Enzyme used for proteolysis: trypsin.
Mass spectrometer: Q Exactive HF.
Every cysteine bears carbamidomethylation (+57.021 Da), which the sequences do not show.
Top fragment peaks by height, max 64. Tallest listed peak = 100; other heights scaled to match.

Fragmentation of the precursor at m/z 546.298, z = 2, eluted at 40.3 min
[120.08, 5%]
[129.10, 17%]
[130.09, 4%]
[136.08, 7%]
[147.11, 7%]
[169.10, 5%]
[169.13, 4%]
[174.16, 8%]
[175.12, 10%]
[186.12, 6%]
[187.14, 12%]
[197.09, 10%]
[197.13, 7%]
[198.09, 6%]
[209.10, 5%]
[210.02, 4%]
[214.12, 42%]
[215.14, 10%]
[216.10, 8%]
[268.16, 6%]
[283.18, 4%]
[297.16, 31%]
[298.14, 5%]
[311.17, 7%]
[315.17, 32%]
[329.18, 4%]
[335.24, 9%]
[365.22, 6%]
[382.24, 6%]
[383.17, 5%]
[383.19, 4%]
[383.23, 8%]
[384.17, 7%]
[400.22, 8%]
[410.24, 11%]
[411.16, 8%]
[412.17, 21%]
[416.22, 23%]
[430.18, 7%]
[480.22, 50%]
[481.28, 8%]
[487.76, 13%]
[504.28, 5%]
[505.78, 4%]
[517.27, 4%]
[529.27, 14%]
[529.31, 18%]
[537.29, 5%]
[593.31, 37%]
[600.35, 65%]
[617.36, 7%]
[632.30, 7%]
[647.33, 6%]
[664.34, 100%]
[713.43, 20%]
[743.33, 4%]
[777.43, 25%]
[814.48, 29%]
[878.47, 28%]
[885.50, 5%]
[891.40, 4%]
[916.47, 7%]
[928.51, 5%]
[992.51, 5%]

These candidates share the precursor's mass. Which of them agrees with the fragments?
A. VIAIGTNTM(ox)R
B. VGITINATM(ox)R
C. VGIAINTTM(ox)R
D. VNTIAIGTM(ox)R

The answer is D.

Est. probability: 0.99
Fragment annotation:
y6: 664.34
y6-CH4SO: 600.35
y4: 480.22
b2: 214.12
y5: 593.31
b3: 315.17
y5²⁺: 297.16
y8-CH4SO: 814.48
y8: 878.47
y7: 777.43
y4-CH4SO: 416.22
y7-CH4SO: 713.43
y5-CH4SO: 529.31
y9-H2O²⁺: 487.76
int(TI-CO): 187.14
b4-H2O: 410.24
b2-NH3: 197.09
int(TI): 215.14
y1: 175.12
int(NTIA): 400.22
int(NT): 216.10
b5-H2O: 481.28
int(TI-H2O): 197.13
int(NTI-H2O): 311.17
int(NT-H2O): 198.09
a2: 186.12
b3-NH3: 298.14
y9: 992.51
y9-CH4SO: 928.51
p-H2O²⁺: 537.29
int(NTI): 329.18